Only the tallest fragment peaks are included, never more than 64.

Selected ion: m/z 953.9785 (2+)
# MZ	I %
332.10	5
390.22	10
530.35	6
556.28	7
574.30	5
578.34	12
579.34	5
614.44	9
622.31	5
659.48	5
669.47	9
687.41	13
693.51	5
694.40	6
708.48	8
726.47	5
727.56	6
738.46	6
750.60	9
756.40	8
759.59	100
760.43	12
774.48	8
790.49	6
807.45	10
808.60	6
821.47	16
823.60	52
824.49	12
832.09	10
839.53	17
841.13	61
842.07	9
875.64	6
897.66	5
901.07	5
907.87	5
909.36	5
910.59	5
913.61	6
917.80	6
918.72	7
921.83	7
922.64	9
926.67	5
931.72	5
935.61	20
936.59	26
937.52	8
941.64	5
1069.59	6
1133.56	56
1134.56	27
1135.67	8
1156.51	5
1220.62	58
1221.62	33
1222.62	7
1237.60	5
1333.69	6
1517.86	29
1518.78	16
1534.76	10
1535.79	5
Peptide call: ILM(diox)PSLSPTM(ox)EEGNIVK
Conf.: very likely, 90%
Monoisotopic mass: 1905.9428 Da | Error: -0.2 ppm | Matched intensity: 57% | Cleavages seen: 8 of 16 | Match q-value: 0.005 | Protein: Pyruvate dehydrogenase protein X component, mitochondrial (PDHX, O00330) | Neutral mass: 1905.942 Da | Order not shown by the fragments: P4-S5, P8-T9, M10-E12, G13-K17
Fragment matches:
b3	390.22
y5	530.35
b5-H2O	556.28
b5	574.30
b6-H2O	669.47
b6	687.41
y14-H2O++	750.60
b7-H2O	756.40
y14++	759.59
b7	774.48
y15-H2O++	832.09
y15++	841.13
y16++	897.66
y8	935.61
y10	1133.56
y10 iso1	1134.56
y11	1220.62
y11 iso1	1221.62
y12	1333.69
y14	1517.86
y14 iso1	1518.78

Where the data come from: In terms of species, the sample is from Homo sapiens. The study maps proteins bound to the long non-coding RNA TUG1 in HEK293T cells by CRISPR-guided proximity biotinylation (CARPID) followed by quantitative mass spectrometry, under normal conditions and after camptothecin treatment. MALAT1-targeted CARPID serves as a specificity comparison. Conditions of this sample: strain: HEK293T; material: cells; treatment: bait: MALAT1-targeting guide RNA; method: CARPID proximity labelling, LC-MS/MS. Peptides were produced with trypsin as the protease. Fragment tolerance: 0.5 m/z.